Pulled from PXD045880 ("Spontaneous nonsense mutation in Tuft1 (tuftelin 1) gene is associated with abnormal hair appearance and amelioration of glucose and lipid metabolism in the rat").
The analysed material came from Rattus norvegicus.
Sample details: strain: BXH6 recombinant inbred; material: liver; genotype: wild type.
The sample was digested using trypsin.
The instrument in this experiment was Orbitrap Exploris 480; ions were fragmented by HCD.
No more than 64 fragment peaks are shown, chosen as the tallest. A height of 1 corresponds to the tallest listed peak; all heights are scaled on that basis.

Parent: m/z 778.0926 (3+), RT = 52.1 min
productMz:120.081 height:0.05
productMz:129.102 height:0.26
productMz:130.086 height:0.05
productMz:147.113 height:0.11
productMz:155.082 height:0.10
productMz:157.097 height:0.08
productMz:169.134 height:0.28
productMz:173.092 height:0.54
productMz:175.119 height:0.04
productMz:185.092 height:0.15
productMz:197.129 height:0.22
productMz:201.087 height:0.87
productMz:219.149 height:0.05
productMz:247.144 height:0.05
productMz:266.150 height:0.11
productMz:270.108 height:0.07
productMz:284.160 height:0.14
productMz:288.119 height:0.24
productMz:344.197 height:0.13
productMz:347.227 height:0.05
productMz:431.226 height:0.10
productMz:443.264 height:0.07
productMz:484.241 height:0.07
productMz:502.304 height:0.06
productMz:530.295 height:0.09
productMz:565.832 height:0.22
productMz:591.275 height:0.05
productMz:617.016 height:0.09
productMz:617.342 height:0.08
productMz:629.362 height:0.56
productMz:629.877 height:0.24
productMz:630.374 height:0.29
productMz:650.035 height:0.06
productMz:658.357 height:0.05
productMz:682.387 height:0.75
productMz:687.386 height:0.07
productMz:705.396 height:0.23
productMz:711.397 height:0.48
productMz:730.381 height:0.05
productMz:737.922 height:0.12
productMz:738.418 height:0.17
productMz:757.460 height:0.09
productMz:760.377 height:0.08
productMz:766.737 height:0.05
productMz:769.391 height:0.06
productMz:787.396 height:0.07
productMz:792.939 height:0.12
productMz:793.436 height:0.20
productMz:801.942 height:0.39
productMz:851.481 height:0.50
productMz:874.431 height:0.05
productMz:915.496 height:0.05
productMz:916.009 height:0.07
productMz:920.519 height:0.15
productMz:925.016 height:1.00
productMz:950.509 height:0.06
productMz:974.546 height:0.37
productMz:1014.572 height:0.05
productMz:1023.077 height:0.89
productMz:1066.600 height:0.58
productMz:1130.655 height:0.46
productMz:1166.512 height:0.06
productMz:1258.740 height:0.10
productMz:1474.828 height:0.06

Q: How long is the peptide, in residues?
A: The peptide has 21 residues.

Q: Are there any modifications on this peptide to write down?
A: No, nothing to report.

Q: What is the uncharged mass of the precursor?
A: The m/z less the proton mass (1.00728), all multiplied by 3, is 2331.256 Da.

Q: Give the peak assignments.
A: 147.113 [y1], 347.227 [y3], 629.362 [y6], 757.460 [y7], 920.519 [y8], 1130.655 [y10], 565.832 [y10++], 1258.740 [y11], 629.877 [y11++], 687.386 [y12++], 1474.828 [y13], 737.922 [y13++], 801.942 [y14++], 851.481 [y15++], 925.016 [y16++], 974.546 [y17++], 1023.077 [y18++], 682.387 [y18+++], 1066.600 [y19++], 711.397 [y19+++], 201.087 [b2], 288.119 [b3], 484.241 [b5], 730.381 [b7], 129.102 [y1-H2O], 130.086 [y1-NH3], 792.939 [y14-H2O++], 793.436 [y14-NH3++], 916.009 [y16-H2O++], 1014.572 [y18-NH3++], 270.108 [b3-H2O], 173.092 [a2], 155.082 [int PG], 157.097 [int SP-CO], 169.134 [int PV-CO], 185.092 [int SP], 197.129 [int PV], 219.149 [int VF-CO], 247.144 [int VF], 266.150 [int SPV-H2O], 284.160 [int SPV], 344.197 [int PVF], 431.226 [int SPVF], 443.264 [int PVFV], 502.304 [int KPIY], 120.081 [imm. F], 630.374 [y11++ isotope], 738.418 [y13++ isotope]

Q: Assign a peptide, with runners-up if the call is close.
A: {"AESPVFVQTDKPIYKPGQTVK": "99%"}